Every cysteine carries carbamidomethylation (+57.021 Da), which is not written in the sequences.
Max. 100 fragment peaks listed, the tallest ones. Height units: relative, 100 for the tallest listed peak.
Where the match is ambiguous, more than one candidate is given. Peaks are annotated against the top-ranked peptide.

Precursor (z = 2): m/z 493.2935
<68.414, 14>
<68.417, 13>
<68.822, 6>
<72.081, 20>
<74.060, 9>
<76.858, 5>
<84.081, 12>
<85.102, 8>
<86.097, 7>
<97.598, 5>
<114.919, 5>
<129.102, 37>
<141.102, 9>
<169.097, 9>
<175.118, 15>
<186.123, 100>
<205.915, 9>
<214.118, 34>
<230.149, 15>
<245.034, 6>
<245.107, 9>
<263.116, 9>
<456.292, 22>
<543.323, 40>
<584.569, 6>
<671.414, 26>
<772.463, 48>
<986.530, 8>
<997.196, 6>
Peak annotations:
186.123 a2+
772.463 y7+
543.323 y5+
214.118 b2+
671.414 y6+
456.292 y4+
72.081 imm V
175.118 y1+
230.149 internal TK
84.081 imm K-NH3
74.060 imm T
169.097 internal PA
141.102 internal PA-CO
86.097 imm L/I
Sequence: NVTKSPALR
Conf.: 0.99
Formula: C42H76N14O13; Mass error: +0.8 ppm; Share of listed intensity explained: 72%; Bonds covered: 5 of 8; Residues whose order the peaks leave open: N1-V2, P6-L8

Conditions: The specimen is from Arabidopsis thaliana. The proteins underwent trypsin digestion. The experiment used Q Exactive as its mass spectrometer.